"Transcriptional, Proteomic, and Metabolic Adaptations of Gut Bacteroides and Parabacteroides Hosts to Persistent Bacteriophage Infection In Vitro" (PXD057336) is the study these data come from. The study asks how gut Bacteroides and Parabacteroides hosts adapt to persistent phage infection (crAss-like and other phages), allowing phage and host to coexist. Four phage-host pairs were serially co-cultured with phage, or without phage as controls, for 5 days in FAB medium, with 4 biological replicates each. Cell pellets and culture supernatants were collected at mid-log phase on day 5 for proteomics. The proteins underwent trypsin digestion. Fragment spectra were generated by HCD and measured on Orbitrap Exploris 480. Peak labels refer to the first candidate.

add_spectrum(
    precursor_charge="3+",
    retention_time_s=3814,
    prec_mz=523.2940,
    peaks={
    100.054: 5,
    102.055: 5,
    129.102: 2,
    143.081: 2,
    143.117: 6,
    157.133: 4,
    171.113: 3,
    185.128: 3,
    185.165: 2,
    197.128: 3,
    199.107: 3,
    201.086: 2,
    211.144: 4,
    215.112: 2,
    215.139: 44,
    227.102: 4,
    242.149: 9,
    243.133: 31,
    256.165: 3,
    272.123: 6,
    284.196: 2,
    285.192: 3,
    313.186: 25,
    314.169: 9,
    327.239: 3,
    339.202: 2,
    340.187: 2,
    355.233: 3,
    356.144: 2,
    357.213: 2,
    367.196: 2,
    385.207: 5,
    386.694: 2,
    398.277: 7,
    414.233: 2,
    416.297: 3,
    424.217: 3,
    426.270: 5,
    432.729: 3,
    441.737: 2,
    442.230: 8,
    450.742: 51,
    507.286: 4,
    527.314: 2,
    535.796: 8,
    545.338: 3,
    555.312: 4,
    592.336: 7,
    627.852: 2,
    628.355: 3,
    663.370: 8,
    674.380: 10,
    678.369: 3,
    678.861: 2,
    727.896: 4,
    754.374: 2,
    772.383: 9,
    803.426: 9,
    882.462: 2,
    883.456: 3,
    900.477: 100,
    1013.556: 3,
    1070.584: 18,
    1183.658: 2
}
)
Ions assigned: 416.297 = y3 +LRK; 545.338 = y4 +E; 674.380 = y5 +E; 803.426 = y6 +E; 900.477 = y7 +P; 450.742 = y7 2+; 1013.556 = y8 +I; 507.286 = y8 2+; 1070.584 = y9 +G; 535.796 = y9 2+; 1183.658 = y10 +I; 592.336 = y10 2+; 627.852 = y11 2+ +A; 663.370 = y12 2+ +A; 727.896 = y13 2+ +E; 243.133 = b2 +LE; 314.169 = b3 +A; 385.207 = b4 +A; 555.312 = b6 +IG; 129.102 = y1-H2O; 882.462 = y7-H2O; 883.456 = y7-NH3; 441.737 = y7-H2O 2+; 442.230 = y7-NH3 2+; 367.196 = b4-H2O; 215.139 = a2; 357.213 = a4; 527.314 = a6; 143.081 = int AA; 143.117 = int IG-CO; 157.133 = int AI-CO; 171.113 = int IG; 185.128 = int AI; 199.107 = int PE-CO; 201.086 = int EA; 211.144 = int IP; 227.102 = int PE; 242.149 = int AIG; 256.165 = int AAI; 272.123 = int EAA; 284.196 = int IGI; 313.186 = int AAIG; 340.187 = int IPE; 355.233 = int AIGI; 356.144 = int PEE; 754.374 = int PEEELR; 102.055 = E immonium; 628.355 = y11 2+ isotope
Top candidate: LEAAIGIPEEELRK
Confidence: 0.99
Competing matches: n/a
Chemical formula: C69H118N18O23; Matched intensity: 89%; Bonds covered: 11 of 13; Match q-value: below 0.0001